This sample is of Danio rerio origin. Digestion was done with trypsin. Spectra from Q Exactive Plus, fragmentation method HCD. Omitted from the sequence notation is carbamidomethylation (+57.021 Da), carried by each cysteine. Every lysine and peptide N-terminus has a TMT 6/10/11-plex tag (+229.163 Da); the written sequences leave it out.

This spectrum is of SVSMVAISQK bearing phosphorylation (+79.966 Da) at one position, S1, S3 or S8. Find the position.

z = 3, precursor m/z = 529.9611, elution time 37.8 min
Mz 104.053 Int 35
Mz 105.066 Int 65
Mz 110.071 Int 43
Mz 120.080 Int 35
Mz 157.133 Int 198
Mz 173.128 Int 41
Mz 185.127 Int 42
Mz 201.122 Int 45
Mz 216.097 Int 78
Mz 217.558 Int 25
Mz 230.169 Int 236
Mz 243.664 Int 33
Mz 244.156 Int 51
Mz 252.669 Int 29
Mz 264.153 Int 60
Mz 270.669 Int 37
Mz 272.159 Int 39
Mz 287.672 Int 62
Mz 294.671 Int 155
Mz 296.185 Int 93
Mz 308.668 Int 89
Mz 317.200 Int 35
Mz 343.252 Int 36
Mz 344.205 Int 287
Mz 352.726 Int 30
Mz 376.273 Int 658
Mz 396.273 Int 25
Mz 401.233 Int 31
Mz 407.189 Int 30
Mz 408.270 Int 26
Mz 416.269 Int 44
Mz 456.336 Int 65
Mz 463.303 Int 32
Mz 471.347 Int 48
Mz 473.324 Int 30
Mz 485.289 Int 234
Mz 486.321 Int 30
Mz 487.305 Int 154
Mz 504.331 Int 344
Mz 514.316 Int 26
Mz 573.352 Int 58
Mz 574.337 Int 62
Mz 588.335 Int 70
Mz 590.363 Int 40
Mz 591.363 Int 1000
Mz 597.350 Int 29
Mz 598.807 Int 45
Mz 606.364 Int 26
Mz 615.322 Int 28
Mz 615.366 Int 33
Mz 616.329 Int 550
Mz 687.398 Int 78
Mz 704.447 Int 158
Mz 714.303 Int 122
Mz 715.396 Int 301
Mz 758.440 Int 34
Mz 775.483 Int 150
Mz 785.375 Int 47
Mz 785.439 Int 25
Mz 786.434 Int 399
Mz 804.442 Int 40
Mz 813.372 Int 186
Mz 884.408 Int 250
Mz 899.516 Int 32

Modification site S3, peptide SVS[+79.9663]MVAISQK. b1 at 317.200 and b2 at 416.269: consistent with S3, not with S1. The ions y3 at 591.363, b5 at 813.372 and b6 at 884.408 fit S3 and not S8.

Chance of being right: 0.90
Fragment annotation:
| m/z | ion |
|---|---|
| 591.363 | y3 |
| 376.273 | y1 |
| 616.329 | b4-H3PO4 |
| 786.434 | b6-H3PO4 |
| 504.331 | y2 |
| 715.396 | b5-H3PO4 |
| 884.408 | b6 |
| 230.169 | whole tag |
| 485.289 | b3-H3PO4 |
| 157.133 | int. AI-CO |
| 813.372 | b5 |
| 704.447 | y4 |
| 487.305 | y2-NH3 |
| 775.483 | y5 |
| 714.303 | b4 |
| 296.185 | y3^2 |
| 216.097 | int. SQ |
| 574.337 | y3-NH3 |
| 287.672 | y3-NH3^2 |
| 573.352 | y3-H2O |
| 244.156 | y2-NH3^2 |
| 785.375 | a5 |
| 201.122 | int. IS |
| 416.269 | b2 |
| 185.127 | int. AI |
| 173.128 | int. IS-CO |
| 272.159 | int. AIS |
| 104.053 | imm. M |
| 317.200 | b1 |
| 899.516 | b7-H3PO4 |
| 352.726 | y4^2 |
| 486.321 | y2-H2O |
| 252.669 | y2^2 |